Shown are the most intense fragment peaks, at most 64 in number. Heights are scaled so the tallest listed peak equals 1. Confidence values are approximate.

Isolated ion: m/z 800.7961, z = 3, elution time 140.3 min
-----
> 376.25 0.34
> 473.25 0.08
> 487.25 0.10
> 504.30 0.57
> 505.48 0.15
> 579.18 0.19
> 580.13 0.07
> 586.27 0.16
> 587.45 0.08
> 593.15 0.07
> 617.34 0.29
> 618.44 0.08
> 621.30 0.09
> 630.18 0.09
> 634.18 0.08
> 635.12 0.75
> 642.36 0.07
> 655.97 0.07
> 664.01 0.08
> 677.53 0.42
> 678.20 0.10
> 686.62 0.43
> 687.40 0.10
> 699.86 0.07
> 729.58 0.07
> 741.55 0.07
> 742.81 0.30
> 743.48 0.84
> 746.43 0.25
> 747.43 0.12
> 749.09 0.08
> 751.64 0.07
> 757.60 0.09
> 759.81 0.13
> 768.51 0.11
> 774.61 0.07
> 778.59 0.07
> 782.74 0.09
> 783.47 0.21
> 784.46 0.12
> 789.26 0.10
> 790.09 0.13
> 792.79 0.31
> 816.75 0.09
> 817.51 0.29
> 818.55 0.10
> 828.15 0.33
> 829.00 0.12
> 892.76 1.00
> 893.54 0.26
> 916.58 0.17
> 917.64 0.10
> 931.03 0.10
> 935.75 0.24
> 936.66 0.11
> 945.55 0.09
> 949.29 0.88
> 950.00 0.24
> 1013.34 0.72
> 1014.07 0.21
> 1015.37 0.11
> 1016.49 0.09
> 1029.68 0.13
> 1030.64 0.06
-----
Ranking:
#1 (tmt)-LLC(cam)EHQFTIIVAELQK(tmt) (confidence 99%)
Formula: C104[13C]8H184N24[15N]2O29S | Calculated mass: 2399.3652 Da | Error: +0.5 ppm | Matched intensity: 54% | Backbone bonds with an ion: 7 of 15 | Taxon: Homo sapiens | Observed mass: 2399.366 Da | Residues whose order the peaks leave open: L1-I9
Assignments:
ion	m/z
y1	376.25
y2-NH3	487.25
y2	504.30
y2 13C	505.48
y3	617.34
y3 13C	618.44
b9-H2O²⁺	677.53
b9²⁺	686.62
b10²⁺	742.81
y4	746.43
y4 13C	747.43
b11²⁺	792.79
y5	817.51
y5 13C	818.55
b12²⁺	828.15
b13²⁺ or y13²⁺	892.76
y6	916.58
y6 13C	917.64
b14²⁺	949.29
b15²⁺	1013.34
y7	1029.68
y7 13C	1030.64

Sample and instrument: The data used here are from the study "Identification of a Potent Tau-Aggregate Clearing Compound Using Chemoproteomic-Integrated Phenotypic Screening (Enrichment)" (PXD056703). The biological source of the sample is Homo sapiens. The sample: strain: SH-SY5Y; material: cell lysate; extract: streptavidin enrichment of probe-labelled proteins. Proteins were proteolysed with trypsin. Instrument = Orbitrap Fusion Lumos; fragmentation = CID. The fragment scans are low resolution (about ±0.5 m/z).